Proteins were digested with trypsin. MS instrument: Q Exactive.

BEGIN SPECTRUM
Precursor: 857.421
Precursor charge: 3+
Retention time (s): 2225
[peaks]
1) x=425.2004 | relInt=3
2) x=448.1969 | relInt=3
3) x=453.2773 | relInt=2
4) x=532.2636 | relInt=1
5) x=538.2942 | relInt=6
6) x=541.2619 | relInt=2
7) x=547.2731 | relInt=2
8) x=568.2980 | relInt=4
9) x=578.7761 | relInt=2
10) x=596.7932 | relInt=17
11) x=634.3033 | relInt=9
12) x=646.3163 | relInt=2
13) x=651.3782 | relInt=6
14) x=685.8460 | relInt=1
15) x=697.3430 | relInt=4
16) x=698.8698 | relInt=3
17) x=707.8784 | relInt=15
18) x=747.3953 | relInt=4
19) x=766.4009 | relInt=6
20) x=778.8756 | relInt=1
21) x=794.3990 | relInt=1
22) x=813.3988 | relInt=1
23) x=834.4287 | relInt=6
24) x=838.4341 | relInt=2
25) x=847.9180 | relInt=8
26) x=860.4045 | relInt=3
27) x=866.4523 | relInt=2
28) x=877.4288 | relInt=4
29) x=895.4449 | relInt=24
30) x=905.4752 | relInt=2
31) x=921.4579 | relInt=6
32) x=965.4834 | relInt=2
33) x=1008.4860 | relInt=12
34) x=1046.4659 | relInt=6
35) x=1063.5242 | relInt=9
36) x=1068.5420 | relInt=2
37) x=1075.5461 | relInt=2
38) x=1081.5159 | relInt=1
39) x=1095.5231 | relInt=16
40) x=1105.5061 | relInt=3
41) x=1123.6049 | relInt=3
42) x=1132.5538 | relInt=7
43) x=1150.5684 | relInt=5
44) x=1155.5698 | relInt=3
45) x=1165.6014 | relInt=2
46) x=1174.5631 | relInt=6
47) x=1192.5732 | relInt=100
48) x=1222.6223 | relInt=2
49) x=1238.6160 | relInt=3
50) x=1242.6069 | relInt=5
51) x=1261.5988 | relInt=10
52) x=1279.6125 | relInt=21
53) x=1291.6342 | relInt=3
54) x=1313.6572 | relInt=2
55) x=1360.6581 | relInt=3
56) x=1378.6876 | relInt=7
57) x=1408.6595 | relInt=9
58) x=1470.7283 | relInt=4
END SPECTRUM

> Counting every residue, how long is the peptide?
Peptide length = 25 residues.

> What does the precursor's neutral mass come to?
2569.241 Da; that is (m/z − 1.00728) times 3.

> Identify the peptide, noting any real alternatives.
PTPEILDEPASEVPSSSSISVDADK
Reliability: near certain, 99%

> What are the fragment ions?
y4 at 448.1969 | y5 at 547.2731 | y6 at 634.3033 | y7 at 747.3953 | y8 at 834.4287 | y9 at 921.4579 | y10 at 1008.4860 | y11 at 1095.5231 | y12 at 1192.5732 | y12^2 at 596.7932 | y13 at 1291.6342 | y13^2 at 646.3163 | b4 at 425.2004 | b5 at 538.2942 | b6 at 651.3782 | b7 at 766.4009 | b8 at 895.4449 | b10 at 1063.5242 | b11 at 1150.5684 | b12 at 1279.6125 | b13 at 1378.6876 | y12-18 at 1174.5631 | b8-18 at 877.4288 | b11-18 at 1132.5538 | b12-18 at 1261.5988 | b13-18 at 1360.6581 | internal PEILD at 568.2980 | internal PEILDE at 697.3430

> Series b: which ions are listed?
b4, b5, b6, b7, b8, b10, b11, b12 and b13.

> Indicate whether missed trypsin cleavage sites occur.
Zero.